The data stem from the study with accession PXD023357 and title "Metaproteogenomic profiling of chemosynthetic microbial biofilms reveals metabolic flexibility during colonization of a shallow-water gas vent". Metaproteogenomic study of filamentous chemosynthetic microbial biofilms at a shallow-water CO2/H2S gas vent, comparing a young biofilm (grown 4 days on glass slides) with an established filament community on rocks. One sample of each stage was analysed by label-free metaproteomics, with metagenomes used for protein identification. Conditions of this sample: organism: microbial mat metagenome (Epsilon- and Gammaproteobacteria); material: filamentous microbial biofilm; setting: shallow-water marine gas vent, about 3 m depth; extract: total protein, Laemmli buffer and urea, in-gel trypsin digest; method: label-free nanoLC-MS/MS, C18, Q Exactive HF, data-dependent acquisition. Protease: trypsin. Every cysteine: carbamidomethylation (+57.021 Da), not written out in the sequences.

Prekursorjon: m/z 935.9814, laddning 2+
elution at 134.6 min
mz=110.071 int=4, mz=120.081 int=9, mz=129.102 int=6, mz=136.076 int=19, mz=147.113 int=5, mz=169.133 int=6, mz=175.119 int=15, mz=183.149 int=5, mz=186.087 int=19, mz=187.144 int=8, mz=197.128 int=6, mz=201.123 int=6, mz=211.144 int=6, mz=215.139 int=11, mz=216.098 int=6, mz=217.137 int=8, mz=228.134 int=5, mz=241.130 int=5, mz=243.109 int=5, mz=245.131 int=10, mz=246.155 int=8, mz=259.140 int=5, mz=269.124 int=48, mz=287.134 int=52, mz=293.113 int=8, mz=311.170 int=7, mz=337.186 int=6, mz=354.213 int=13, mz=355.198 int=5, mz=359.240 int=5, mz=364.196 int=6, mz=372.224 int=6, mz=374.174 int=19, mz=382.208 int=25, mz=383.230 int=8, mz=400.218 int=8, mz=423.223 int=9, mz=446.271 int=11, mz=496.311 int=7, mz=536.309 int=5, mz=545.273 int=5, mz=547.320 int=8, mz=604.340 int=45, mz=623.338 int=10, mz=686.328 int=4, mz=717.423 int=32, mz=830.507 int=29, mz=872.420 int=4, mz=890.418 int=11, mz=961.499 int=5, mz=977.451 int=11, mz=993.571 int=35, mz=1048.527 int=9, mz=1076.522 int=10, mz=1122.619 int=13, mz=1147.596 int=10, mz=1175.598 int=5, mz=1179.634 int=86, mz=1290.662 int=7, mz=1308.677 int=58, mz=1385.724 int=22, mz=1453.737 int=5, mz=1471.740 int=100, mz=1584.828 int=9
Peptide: ANTIYEGEYLLGTSIAR [0.99]
Chemical formula: C83H131N21O28 | Calculated mass: 1869.9472 Da | Share of listed intensity explained: 73% | Bond coverage: 15 of 16 | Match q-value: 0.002
Fragment assignments:
y1 175.119
y2 246.155
y3 359.240
y4 446.271
y5 547.320
y6 604.340
y7 717.423
y8 830.507
y9 993.571
y10 1122.619
y11 1179.634
y12 1308.677
y13 1471.740
y14 1584.828
b2 186.087
b3 287.134
b4 400.218
y12-H2O 1290.662
y13-H2O 1453.737
b3-H2O 269.124
b4-H2O 382.208
b5-H2O 545.273
a3 259.140
a4 372.224
internal TI-CO 187.144
internal TI-H2O 197.128
internal SI 201.123
internal TI 215.139
internal NT 216.098
internal YE 293.113
Imm-Y 136.076